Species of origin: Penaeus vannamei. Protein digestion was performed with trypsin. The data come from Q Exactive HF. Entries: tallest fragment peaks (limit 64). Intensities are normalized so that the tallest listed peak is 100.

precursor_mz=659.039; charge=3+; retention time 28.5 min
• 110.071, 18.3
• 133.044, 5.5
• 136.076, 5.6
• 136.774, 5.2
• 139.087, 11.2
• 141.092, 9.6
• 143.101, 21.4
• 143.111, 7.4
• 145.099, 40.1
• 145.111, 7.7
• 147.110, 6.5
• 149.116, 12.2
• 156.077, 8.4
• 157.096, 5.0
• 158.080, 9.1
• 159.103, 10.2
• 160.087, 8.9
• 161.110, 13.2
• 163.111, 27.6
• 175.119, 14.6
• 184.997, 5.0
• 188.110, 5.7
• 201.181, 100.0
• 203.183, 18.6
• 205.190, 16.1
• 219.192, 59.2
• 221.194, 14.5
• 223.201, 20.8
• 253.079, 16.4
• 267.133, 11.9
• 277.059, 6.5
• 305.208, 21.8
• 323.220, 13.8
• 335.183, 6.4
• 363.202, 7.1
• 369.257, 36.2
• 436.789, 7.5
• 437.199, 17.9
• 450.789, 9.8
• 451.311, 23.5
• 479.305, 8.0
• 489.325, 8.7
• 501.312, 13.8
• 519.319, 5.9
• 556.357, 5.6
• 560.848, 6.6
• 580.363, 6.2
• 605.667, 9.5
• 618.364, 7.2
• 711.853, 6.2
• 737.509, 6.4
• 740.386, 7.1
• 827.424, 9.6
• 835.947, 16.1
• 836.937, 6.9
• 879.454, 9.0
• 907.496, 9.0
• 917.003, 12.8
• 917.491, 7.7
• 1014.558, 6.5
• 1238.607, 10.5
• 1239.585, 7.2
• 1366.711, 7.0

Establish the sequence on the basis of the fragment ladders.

The uncharged mass of the precursor at m/z 659.039 (3+) is 1974.095 Da.

y series | from C-terminus | start H2O + H+ (19.018):
y1 451.311: +432.293 = K(+304.21)
y2 580.363: +129.052 = E
y3 740.386: +160.023 = C(+57.02)
y4 827.424: +87.038 = S
y ion 1238.607: +411.183 = unidentified residues
The whole peptide (MH+) lies 736.50 above the last y ion, matching K(+304.21) with the terminal +304.21

The steps fix [iTRAQ8plex]-K[iTRAQ8plex]{411.183}SC[Carbamidomethyl]EK[iTRAQ8plex], where a mass stands for residues that they leave open.

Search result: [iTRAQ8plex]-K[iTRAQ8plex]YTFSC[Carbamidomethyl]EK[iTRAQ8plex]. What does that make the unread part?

411.183: YTF, 411.179 by calculation
Total: 1974.101 Da calculated, 1974.095 Da from the precursor.

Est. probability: 0.99
Fragment annotation: 369.257 -> b1^2+ | 451.311 -> y1 | 305.208 -> whole tag | 501.312 -> b3^2+ | 1238.607 -> y7 | 450.789 -> b2^2+ | 827.424 -> y4 | 618.364 -> b5^2+ | 740.386 -> y3 | 737.509 -> b1 | 580.363 -> y2 | 136.076 -> Imm-Y | 133.044 -> Imm-C(cam)